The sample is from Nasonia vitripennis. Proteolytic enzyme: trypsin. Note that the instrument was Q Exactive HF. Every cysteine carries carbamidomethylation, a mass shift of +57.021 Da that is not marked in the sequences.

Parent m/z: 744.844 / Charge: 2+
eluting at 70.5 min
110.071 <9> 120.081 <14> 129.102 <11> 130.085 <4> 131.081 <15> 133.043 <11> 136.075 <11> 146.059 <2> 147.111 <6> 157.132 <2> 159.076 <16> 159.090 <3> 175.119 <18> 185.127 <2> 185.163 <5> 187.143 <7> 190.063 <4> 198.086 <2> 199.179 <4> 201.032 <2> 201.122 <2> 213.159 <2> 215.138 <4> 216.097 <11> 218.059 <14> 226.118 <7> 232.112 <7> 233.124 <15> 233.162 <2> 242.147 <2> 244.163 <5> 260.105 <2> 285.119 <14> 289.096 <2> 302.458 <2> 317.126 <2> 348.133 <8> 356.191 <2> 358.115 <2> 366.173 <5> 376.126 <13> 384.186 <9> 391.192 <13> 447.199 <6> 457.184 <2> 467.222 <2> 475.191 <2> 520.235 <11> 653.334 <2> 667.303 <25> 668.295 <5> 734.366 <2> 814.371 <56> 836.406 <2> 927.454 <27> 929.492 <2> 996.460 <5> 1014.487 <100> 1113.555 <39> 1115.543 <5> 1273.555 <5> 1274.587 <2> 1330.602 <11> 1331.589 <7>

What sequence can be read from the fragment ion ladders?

The neutral mass calculated from the precursor m/z 744.844 and charge 2+ is 1487.673 Da.

Series: y; read from: C-terminus; start: water plus a proton (19.018):
y1 175.119: +156.101 = R
y3 391.192: +216.073 = a gap that may be D + T, or E + S (this step gives no order)
y4 520.235: +129.043 = E
y5 667.303: +147.068 = F
y6 814.371: +147.068 = F
y7 927.454: +113.083 = L/I
y8 1014.487: +87.033 = S
y9 1113.555: +99.068 = V
y11 1330.602: +217.047 = a gap that may be C(+57.02) + G (this step gives no order)
Mass difference, last y ion to MH+: 158.08 = a gap that may be A + S, or G + T (this step gives no order)

b-ion series, N-terminus onward, starting at 1.007 (a proton):
b2 159.076: +158.069 = a gap that may be A + S, or G + T (this step gives no order)
b3 216.097: +57.021 = G
b4 376.126: +160.029 = C(+57.02)
b5 475.191: +99.065 = V

That gives (158.069 Da)GCVSLFFE(216.073 Da)R; these steps do not settle the rest. I and L are not distinguished.

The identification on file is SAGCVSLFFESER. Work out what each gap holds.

The gap of 158.069 is SA, calculated 158.069.
The gap of 216.073 is SE, calculated 216.075.
Peptide mass: 1487.671 Da (calculated).

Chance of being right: 99%
Assigned peaks: 175.119 y1 | 391.192 y3 | 520.235 y4 | 667.303 y5 | 814.371 y6 | 927.454 y7 | 1014.487 y8 | 1113.555 y9 | 1330.602 y11 | 159.076 b2 | 216.097 b3 | 376.126 b4 | 475.191 b5 | 198.086 b3-H2O | 358.115 b4-H2O | 457.184 b5-H2O | 131.081 a2 | 348.133 a4 | 447.199 a5 | 190.063 internal-GC-CO | 201.122 internal-SL | 218.059 internal-GC | 232.112 internal-CV-CO | 260.105 internal-CV | 289.096 internal-AGC | 317.126 internal-GCV | 120.081 imm(F) | 133.043 imm(C(cam))